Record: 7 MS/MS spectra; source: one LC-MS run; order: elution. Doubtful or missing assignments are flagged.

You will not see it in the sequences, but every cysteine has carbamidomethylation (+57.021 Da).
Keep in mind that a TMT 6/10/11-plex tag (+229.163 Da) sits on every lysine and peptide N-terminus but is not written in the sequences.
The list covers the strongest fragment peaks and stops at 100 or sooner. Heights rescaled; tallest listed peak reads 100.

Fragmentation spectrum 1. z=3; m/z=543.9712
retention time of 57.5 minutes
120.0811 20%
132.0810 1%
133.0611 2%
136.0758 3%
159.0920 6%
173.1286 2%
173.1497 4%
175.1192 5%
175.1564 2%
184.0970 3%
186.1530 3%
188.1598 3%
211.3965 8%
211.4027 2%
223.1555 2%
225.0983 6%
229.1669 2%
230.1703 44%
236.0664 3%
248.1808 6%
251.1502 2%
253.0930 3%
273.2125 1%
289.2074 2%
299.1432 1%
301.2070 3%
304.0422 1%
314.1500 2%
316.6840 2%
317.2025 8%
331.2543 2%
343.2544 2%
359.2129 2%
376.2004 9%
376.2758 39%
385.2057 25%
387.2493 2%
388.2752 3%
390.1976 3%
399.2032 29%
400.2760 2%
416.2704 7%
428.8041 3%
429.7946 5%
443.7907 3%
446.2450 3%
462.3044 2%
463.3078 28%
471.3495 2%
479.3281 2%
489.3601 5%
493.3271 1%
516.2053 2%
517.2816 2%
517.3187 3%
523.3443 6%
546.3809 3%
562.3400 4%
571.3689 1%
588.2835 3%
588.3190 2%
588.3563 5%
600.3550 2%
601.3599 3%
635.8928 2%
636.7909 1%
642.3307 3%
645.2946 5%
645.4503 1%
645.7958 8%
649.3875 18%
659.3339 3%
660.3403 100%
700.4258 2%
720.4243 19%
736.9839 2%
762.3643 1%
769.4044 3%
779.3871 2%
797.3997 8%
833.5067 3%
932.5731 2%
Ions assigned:
* 376.2758 = y1 +K
* 463.3078 = y2 +S
* 649.3875 = y3 +W
* 720.4243 = y4 +A
* 833.5067 = y5 +L
* 317.2025 = b1 +S
* 416.2704 = b2 +V
* 660.3403 = b4 +ED
* 797.3997 = b5 +H
* 399.2032 = b5^2
* 223.1555 = y2-H2O^2
* 316.6840 = y3-NH3^2
* 642.3307 = b4-H2O
* 779.3871 = b5-H2O
* 390.1976 = b5-H2O^2
* 289.2074 = a1
* 388.2752 = a2
* 517.3187 = a3
* 769.4044 = a5
* 225.0983 = internal-DH-CO
* 251.1502 = internal-HL
* 253.0930 = internal-DH
* 159.0920 = Imm-W
* 230.1703 = cleaved tag
Interpretation: SVEDHLAWSK (prob. 0.99)

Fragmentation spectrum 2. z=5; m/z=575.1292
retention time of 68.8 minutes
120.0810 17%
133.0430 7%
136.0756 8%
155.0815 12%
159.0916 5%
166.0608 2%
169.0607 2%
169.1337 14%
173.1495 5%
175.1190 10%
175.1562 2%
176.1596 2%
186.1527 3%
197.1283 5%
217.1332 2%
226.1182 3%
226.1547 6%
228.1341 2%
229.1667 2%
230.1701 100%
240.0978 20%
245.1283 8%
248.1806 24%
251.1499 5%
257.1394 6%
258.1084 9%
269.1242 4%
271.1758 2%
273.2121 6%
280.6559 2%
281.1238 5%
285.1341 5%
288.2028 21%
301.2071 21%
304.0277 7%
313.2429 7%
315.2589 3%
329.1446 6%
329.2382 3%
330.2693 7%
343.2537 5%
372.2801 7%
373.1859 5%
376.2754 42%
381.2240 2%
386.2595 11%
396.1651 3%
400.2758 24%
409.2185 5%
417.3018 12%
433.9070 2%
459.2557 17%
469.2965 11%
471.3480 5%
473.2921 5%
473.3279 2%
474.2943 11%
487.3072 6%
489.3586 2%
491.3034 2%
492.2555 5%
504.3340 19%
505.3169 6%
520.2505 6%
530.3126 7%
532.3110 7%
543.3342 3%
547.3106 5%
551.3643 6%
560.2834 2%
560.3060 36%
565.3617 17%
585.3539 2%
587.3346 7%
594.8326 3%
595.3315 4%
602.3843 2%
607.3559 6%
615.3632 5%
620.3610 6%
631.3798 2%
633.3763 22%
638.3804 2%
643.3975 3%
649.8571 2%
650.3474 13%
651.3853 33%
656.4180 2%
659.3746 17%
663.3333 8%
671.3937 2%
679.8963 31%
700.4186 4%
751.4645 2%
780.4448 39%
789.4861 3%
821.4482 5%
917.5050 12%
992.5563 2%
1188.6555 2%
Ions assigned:
* 376.2754 = y1 +K
* 504.3340 = y2 +Q
* 633.3763 = y3 +E
* 780.4448 = y4 +F
* 917.5050 = y5 +H
* 459.2557 = y5^2
* 1188.6555 = y8 +GTI
* 594.8326 = y8^2
* 301.2071 = b1 +A
* 400.2758 = b2 +V
* 560.3060 = b3 +C
* 659.3746 = b4 +V
* 565.3617 = b6^2 +LK
* 651.3853 = b8^2 +GD
* 679.8963 = b9^2 +G
* 487.3072 = y2-NH3
* 615.3632 = y3-H2O
* 649.8571 = y9-H2O^2
* 650.3474 = y9-NH3^2
* 585.3539 = b7-NH3^2
* 273.2121 = a1
* 372.2801 = a2
* 532.3110 = a3
* 631.3798 = a4
* 155.0815 = internal-GP
* 169.1337 = internal-PV-CO
* 197.1283 = internal-PV
* 228.1341 = internal-VQ
* 240.0978 = internal-EQ-H2O
* 251.1499 = internal-IH
* 257.1394 = internal-HF-CO
* 258.1084 = internal-EQ
* 285.1341 = internal-HF
* 409.2185 = internal-GTIH
* 471.3480 = internal-LK
* 530.3126 = internal-KGD
* 587.3346 = internal-KGDG
* 643.3975 = internal-LKGD
* 120.0810 = Imm-F
* 133.0430 = Imm-C(cam)
* 230.1701 = cleaved tag
* 595.3315 = y8^2 13C
Interpretation: AVCVLKGDGPVQGTIHFEQK selected as M+1 (prob. 0.98)

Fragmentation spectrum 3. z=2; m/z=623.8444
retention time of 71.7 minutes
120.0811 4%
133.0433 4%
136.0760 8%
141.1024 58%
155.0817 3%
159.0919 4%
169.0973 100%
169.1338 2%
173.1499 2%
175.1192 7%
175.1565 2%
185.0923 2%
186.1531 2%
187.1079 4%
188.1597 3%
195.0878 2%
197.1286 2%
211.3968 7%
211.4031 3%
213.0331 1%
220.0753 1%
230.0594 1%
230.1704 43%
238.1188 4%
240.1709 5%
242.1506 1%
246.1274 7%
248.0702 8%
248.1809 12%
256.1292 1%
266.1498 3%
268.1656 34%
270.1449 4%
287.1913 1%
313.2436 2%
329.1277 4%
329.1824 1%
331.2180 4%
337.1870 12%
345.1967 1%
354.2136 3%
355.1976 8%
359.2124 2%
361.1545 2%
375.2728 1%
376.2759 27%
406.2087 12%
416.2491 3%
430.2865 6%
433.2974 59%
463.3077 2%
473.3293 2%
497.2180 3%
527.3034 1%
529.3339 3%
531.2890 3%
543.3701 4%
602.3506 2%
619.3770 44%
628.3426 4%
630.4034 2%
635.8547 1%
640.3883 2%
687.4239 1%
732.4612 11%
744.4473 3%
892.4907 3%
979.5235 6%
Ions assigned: nothing assigned
Interpretation: unassigned

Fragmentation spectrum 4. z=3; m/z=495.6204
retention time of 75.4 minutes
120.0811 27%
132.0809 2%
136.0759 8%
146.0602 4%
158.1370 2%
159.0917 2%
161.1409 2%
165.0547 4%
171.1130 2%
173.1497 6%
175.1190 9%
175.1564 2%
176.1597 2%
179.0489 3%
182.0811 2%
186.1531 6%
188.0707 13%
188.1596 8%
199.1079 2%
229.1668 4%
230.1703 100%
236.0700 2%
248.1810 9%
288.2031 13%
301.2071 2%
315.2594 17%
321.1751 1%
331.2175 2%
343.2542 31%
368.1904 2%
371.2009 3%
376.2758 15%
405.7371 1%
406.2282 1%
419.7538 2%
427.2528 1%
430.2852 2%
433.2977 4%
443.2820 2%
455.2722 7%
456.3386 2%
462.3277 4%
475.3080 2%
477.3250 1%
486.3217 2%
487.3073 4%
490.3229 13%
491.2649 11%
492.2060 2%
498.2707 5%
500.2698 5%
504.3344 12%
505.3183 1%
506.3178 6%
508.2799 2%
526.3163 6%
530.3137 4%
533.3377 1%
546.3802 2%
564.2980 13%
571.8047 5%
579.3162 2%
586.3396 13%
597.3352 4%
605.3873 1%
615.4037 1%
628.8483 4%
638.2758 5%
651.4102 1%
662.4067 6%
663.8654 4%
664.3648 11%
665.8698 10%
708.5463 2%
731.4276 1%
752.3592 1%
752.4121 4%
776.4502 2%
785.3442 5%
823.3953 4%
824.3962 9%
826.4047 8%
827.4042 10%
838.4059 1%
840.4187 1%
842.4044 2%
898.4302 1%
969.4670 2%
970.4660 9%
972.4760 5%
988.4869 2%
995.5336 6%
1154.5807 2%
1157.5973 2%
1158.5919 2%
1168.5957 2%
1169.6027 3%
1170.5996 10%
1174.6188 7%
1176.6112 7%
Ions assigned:
* 376.2758 = y1 +K
* 504.3344 = y2 +Q
* 321.1751 = y3^2 +D(+21.98)
* 406.2282 = y5^2 +GL
* 995.5336 = y7 +PS
* 498.2707 = y7^2
* 571.8047 = y8^2 +F
* 343.2542 = b1 +L
* 490.3229 = b2 +F
* 731.4276 = b5 +PSG
* 486.3217 = y2-H2O
* 487.3073 = y2-NH3
* 315.2594 = a1
* 462.3277 = a2
* 492.2060 = internal-PSGLD(+21.98)
* 120.0811 = Imm-F
* 230.1703 = cleaved tag
Interpretation: LFPSGLDQK with a sodium ion in place of a proton (+21.982 Da) (unlocalised) (prob. 0.90)

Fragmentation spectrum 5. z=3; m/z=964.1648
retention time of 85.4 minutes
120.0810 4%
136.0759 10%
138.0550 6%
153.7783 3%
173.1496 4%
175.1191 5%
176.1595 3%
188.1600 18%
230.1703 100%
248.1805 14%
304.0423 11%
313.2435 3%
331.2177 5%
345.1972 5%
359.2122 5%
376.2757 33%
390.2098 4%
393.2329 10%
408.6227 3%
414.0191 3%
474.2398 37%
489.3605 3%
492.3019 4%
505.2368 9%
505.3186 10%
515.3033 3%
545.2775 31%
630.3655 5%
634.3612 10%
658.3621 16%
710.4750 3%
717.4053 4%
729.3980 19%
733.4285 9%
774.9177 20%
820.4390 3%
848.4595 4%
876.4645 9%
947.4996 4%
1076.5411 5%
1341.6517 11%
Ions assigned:
* 376.2757 = y1 +K
* 505.3186 = y2 +E
* 634.3612 = y3 +E
* 733.4285 = y4 +V
* 848.4595 = y5 +D
* 1341.6517 = y9
* 359.2122 = b1 +E
* 474.2398 = b2 +D
* 545.2775 = b3 +A
* 658.3621 = b4 +I
* 729.3980 = b5 +A
* 876.4645 = b6 +F
* 947.4996 = b7 +A
* 1076.5411 = b8 +E
* 717.4053 = b9^2 +K
* 774.9177 = b10^2 +N(+0.98)
* 331.2177 = a1
* 630.3655 = a4
* 120.0810 = Imm-F
* 136.0759 = Imm-Y
* 230.1703 = cleaved tag
Interpretation: EDAIAFAEKN(+0.98)GWSYDVEEK selected as M+1 (prob. 0.90)

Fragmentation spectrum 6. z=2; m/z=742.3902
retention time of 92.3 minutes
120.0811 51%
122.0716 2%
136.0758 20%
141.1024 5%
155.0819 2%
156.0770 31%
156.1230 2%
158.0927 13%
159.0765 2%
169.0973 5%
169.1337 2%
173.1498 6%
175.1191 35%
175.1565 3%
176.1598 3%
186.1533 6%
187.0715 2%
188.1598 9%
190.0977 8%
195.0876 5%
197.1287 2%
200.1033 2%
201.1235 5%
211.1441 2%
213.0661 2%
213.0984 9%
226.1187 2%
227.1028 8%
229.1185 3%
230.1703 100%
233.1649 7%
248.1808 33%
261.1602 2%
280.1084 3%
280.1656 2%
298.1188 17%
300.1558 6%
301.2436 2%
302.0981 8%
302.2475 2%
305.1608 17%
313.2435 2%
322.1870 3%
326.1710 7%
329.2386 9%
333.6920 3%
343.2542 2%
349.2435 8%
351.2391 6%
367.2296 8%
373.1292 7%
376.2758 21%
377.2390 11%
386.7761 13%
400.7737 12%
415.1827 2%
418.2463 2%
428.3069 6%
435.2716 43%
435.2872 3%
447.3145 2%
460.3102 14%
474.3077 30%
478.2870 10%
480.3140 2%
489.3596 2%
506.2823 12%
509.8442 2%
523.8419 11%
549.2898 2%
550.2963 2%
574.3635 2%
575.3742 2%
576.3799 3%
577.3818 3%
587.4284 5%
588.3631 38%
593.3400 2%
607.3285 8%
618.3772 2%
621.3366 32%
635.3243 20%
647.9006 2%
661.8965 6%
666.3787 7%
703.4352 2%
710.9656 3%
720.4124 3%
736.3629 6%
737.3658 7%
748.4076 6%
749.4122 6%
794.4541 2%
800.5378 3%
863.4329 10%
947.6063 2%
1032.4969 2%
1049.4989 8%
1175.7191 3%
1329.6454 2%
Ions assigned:
* 175.1191 = y1 +R
* 322.1870 = y2 +F
* 435.2716 = y3 +L
* 550.2963 = y4 +D
* 621.3366 = y5 +A
* 736.3629 = y6 +N(+0.98)
* 377.2390 = b1 +F
* 506.2823 = b2 +E
* 635.3243 = b3 +E
* 748.4076 = b4 +L
* 863.4329 = b5 +N(+0.98)
* 1049.4989 = b7 +AD
* 158.0927 = y1-NH3
* 305.1608 = y2-NH3
* 418.2463 = y3-NH3
* 349.2435 = a1
* 478.2870 = a2
* 607.3285 = a3
* 720.4124 = a4
* 300.1558 = internal-LN(+0.98)A
* 302.0981 = internal-N(+0.98)AD
* 415.1827 = internal-LN(+0.98)AD
* 120.0811 = Imm-F
* 230.1703 = cleaved tag
Interpretation: FEELN(+0.98)ADLFR (prob. 0.90)

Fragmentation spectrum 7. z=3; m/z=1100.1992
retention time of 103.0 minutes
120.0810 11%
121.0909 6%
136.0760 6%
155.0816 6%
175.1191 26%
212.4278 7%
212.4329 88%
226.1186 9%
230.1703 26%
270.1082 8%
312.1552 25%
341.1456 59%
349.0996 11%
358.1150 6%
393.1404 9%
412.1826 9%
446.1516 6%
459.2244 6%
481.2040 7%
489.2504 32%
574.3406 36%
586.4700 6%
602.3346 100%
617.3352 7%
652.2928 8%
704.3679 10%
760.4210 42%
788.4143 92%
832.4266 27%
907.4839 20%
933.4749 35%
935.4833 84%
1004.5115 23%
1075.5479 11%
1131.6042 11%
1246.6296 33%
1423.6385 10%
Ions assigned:
* 175.1191 = y1 +R
* 617.3352 = y6
* 704.3679 = y7 +S
* 832.4266 = y9 +GA
* 933.4749 = y10 +T
* 1004.5115 = y11 +A
* 1075.5479 = y12 +A
* 1423.6385 = y15 +CGM
* 489.2504 = b3 +DSG
* 602.3346 = b4 +L
* 788.4143 = b5 +W
* 935.4833 = b6 +F
* 1131.6042 = b8 +PV
* 1246.6296 = b9 +D
* 574.3406 = a4
* 760.4210 = a5
* 907.4839 = a6
* 312.1552 = internal-PVD
* 349.0996 = internal-CGM
* 459.2244 = internal-FPVD
* 120.0810 = Imm-F
* 230.1703 = cleaved tag
Interpretation: DSGLWFPVDP(+15.99)GADASLCGMAATGASGTNAVR selected as M+2 (prob. 0.85)

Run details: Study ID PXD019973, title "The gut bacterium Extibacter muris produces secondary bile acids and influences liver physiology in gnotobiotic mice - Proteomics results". The sample is from Mus musculus. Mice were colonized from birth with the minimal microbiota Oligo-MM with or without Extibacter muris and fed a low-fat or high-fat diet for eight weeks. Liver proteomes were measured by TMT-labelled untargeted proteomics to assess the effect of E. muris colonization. Proteins were subjected to digestion with trypsin. Acquisition was done on Q Exactive HF.